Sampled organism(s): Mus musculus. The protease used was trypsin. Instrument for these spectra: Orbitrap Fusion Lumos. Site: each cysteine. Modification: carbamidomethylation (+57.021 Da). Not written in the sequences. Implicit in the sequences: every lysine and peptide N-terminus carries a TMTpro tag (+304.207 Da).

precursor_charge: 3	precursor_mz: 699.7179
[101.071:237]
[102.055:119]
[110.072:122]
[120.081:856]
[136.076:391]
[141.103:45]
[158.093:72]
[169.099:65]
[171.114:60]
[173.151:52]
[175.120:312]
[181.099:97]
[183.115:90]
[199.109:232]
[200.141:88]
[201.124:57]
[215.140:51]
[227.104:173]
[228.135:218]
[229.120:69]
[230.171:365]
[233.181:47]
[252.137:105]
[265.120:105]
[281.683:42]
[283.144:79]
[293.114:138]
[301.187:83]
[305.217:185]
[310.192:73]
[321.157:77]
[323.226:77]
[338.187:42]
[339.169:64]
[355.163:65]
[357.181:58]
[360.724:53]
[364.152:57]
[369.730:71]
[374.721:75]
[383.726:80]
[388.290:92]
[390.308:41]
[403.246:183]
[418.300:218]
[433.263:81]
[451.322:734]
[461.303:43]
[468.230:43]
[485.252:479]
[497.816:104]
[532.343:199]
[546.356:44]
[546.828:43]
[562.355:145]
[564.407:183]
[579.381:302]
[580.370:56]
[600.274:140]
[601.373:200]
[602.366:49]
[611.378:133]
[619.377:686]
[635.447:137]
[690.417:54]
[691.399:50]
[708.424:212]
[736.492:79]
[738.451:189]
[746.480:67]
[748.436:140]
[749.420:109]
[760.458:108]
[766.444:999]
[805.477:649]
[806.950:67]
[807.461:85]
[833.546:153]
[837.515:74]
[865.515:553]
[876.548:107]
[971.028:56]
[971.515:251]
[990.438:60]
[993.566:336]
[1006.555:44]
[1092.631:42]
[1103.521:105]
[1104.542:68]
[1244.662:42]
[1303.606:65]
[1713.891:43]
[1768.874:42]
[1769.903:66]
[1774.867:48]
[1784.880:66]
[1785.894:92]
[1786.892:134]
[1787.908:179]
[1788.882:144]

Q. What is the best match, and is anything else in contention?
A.
- GKAELNFEDFYR: 99%

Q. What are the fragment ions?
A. E immonium at 102.055 | F immonium at 120.081 | Y immonium at 136.076 | y1-NH3+ at 158.093 | y1+ at 175.120 | whole tag at 305.217 | y2-NH3+ at 321.157 | y2+ at 338.187 | int(ELN-H2O) at 339.169 | int(ELN) at 357.181 | y3-NH3+ at 468.230 | y3+ at 485.252 | b4++ at 497.816 | y4+ at 600.274 | b6-H2O++ at 602.366 | b6++ at 611.378 | int(KAEL) at 746.480 | b9++ at 806.950 | y7+ at 990.438 | y8+ at 1103.521 | y10+ at 1303.606

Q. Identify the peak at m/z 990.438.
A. Assignment for m/z 990.438: y7+, i.e. the last 7 residues (NFEDFYR), charge 1+.

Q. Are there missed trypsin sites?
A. Yes: after K2 (1 in all).